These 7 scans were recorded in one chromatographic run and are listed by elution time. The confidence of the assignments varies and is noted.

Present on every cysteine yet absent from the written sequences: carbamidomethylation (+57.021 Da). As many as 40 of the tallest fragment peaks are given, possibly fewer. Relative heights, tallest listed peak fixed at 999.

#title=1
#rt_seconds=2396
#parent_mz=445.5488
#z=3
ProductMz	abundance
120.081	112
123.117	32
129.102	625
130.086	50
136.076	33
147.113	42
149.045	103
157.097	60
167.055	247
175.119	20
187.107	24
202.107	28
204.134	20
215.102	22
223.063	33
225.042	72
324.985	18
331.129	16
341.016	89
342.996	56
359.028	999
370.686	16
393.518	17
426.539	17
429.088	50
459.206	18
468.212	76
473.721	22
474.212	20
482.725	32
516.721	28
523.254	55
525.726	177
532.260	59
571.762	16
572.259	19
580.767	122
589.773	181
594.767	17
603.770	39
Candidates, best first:
* GVDVLVFESFGK, carrying a calcium ion in place of two protons (+37.947 Da) at an undetermined site 40%
* none of these 60%
Fragment annotation:
- a2, 129.102
- y10++, 589.773
- y10-H2O++, 580.767
- immonium F, 120.081
- b2, 157.097
- y9++, 532.260
- y9-H2O++, 523.254
- y1-NH3, 130.086
- y1, 147.113
- y8++, 482.725
- y2-NH3, 187.107
- y8-H2O++, 473.721
- y2, 204.134
- y8-NH3++, 474.212
- y11+++, 426.539
- y10+++, 393.518

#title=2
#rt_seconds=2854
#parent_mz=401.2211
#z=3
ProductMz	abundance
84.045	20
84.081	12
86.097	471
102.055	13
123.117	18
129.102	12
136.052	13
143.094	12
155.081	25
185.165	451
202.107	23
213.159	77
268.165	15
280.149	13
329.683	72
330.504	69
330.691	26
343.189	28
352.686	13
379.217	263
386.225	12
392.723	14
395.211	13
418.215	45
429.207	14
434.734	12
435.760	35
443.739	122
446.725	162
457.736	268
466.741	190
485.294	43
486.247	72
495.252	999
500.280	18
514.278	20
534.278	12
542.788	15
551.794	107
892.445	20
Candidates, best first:
* VLPGIAPLVVEG with a calcium ion in place of two protons (+37.947 Da) (unlocalised) 30%
* none of these 70%
Fragment annotation:
- immonium L/I, 86.097
- a2, 185.165
- b2, 213.159
- y10+++, 330.504
- y9, 892.445
- int LPG, 268.165
- p-H2O+++, 395.211

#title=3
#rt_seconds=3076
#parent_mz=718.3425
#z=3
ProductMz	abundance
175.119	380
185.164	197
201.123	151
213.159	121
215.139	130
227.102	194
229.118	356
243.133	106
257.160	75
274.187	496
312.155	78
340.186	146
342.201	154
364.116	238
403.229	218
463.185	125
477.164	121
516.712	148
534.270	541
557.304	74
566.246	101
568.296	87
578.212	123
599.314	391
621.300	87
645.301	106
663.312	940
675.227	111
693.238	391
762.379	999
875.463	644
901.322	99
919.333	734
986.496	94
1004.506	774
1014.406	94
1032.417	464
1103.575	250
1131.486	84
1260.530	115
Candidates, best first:
* ADM(ox)VDDEELIELVEMEVR as its M+2 isotope 45%
* none of these 55%
Fragment annotation:
- y6, 762.379
- y5, 663.312
- y8, 1004.506
- y7, 875.463
- y4, 534.270
- y2, 274.187
- y1, 175.119
- int VE, 229.118
- y3, 403.229
- int LV-CO, 185.164
- int ELV, 342.201
- int VE-CO, 201.123
- int EL-CO, 215.139
- int LV, 213.159
- int DM(ox)VD, 477.164
- y5-H2O, 645.301
- int EL, 243.133
- y8-H2O, 986.496
- y2-NH3, 257.160

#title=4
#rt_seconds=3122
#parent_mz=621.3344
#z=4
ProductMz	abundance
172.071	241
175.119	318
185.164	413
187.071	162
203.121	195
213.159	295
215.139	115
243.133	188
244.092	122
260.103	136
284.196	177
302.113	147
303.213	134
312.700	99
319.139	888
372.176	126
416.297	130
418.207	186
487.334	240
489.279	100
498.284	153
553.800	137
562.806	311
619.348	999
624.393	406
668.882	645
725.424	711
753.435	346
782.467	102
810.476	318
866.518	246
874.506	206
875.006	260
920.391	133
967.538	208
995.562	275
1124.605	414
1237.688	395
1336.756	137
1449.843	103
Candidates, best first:
* NGFVMGEGAGILVLEELEHALKR 75%
* none of these 25%
Fragment annotation:
- y10++, 619.348
- b3, 319.139
- y12++, 725.424
- y11++, 668.882
- y9, 1124.605
- int LV-CO, 185.164
- y5, 624.393
- y10, 1237.688
- y6, 753.435
- y14++, 810.476
- y1, 175.119
- y9++, 562.806
- int LV, 213.159
- y8, 995.562
- y16++ isotope, 875.006
- y7, 866.518
- b2, 172.071
- y4, 487.334
- y18++, 967.538
- y16++, 874.506
- int LE, 243.133
- b4, 418.207
- int GIL, 284.196
- int GE, 187.071
- y8++, 498.284
- b3-NH3, 302.113
- y11, 1336.756
- y9-H2O++, 553.800
- y2, 303.213
- b10, 920.391
- y3, 416.297
- int LEE, 372.176
- int GEG, 244.092
- int LE-CO, 215.139
- y12, 1449.843
- y8-H2O++, 489.279
- y5++, 312.700

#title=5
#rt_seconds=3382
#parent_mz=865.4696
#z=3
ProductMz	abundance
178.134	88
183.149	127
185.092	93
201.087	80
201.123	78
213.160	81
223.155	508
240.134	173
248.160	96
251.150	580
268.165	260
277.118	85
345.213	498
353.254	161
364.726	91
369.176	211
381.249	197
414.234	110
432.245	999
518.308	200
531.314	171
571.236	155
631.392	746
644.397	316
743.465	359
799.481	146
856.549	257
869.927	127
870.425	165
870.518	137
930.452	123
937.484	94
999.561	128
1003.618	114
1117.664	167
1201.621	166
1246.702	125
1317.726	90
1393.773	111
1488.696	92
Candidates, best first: unknown

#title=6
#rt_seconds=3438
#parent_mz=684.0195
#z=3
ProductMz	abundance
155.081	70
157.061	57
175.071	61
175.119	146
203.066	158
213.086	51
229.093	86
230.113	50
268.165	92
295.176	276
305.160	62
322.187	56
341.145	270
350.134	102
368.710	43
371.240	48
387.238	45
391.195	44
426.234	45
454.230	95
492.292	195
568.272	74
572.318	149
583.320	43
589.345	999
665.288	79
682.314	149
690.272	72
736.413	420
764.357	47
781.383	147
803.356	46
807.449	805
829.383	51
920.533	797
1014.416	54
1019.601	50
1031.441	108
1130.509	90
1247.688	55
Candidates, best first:
* SDFPNQ(deam)INNVLAFPGIFR 50%
* SDFPN(deam)QINNVLAFPGIFR 50%
Localization is not certain.
Fragment annotation for the first candidate:
- y5, 589.345
- y7, 807.449
- y8, 920.533
- y6, 736.413
- y5++, 295.176
- int PNQ(deam), 341.145
- y4, 492.292
- b2, 203.066
- int PNQ(deam)INN, 682.314
- y5-NH3, 572.318
- y1, 175.119
- b9, 1031.441
- b3, 350.134
- int PNQ(deam)I, 454.230
- int PGI, 268.165
- b10, 1130.509
- int NN, 229.093
- int PNQ(deam)IN, 568.272
- b6, 690.272
- int PG, 155.081
- y2-NH3, 305.160
- a2, 175.071
- y2, 322.187
- y11, 1247.688
- b9-NH3, 1014.416
- y9, 1019.601
- b7, 803.356
- y6++, 368.710

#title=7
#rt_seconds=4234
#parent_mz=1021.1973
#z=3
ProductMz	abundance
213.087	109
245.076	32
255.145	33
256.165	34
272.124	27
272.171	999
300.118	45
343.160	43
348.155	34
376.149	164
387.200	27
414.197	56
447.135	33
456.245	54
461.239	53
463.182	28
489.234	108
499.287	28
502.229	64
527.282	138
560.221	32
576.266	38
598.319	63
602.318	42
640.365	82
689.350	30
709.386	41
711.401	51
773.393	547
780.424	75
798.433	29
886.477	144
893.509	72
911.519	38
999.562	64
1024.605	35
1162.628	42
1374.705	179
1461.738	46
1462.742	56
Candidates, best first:
* IAASEAIASLVSDEELSPDYIIPAAFDPR as its M+1 isotope 90%
Fragment annotation:
- y2, 272.171
- y7, 773.393
- y12, 1374.705
- int PDY, 376.149
- y8, 886.477
- int PD, 213.087
- int PDYI, 489.234
- y9, 999.562
- int PAAFD, 502.229
- y13 isotope, 1462.742
- y13, 1461.738
- int SPD, 300.118
- y10, 1162.628
- int PDYII, 602.318
- b8-H2O, 709.386
- b3, 256.165
- y2-NH3, 255.145
- int DE, 245.076
- int SPDY, 463.182
- y3, 387.200

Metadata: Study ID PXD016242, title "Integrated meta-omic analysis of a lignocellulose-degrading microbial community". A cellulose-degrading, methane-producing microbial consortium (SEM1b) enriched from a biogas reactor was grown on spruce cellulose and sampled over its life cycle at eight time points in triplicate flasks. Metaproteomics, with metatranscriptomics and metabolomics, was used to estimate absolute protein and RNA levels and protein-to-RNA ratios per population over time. The sample: organism: SEM1b microbial consortium (Ruminiclostridium thermocellum, Coprothermobacter proteolyticus, Methanothermobacter thermautotrophicus and others); material: cells from culture; medium: spruce cellulose medium; time: 18 h. Proteins were digested with trypsin. The mass spectrometer used was Q Exactive, with HCD as the fragmentation method.